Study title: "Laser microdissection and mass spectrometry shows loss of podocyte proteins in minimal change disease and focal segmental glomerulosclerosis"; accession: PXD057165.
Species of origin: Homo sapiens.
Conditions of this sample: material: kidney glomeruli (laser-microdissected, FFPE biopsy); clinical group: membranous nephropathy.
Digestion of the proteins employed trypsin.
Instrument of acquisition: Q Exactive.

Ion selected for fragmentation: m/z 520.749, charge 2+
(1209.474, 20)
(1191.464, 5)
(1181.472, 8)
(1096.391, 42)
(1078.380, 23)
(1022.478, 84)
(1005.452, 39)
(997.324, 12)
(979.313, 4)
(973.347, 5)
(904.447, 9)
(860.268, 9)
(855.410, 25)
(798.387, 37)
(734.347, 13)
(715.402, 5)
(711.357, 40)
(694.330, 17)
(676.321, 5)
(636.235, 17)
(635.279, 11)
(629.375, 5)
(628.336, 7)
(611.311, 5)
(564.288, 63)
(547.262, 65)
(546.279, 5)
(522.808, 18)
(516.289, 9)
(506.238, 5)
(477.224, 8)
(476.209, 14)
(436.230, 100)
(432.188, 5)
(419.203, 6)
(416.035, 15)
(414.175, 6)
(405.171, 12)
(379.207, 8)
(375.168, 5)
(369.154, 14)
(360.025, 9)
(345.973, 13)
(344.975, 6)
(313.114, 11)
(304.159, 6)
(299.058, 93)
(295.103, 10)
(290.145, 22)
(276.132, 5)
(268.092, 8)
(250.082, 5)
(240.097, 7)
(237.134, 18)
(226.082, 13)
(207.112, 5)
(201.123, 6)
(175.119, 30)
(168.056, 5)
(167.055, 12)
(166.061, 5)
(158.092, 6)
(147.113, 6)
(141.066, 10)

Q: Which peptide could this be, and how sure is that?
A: [+57.0215]-QGSFQGGFR, good, 85% / none of these, speculative, 15%

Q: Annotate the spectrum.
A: y(4) (436.23); y(5)-NH3 (547.26); y(5) (564.29); y(6) (711.36); y(7) (798.39); y(1) (175.12); y(8) (855.41); y(6)-NH3 (694.33); b(2)-NH3 (226.08); b(3)-NH3 (313.11); y(3) (379.21); a(1) (158.09); y(4)-NH3 (419.20)

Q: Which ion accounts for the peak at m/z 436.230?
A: m/z 436.230 corresponds to y(4), i.e. the last 4 residues (GGFR), charge 1+.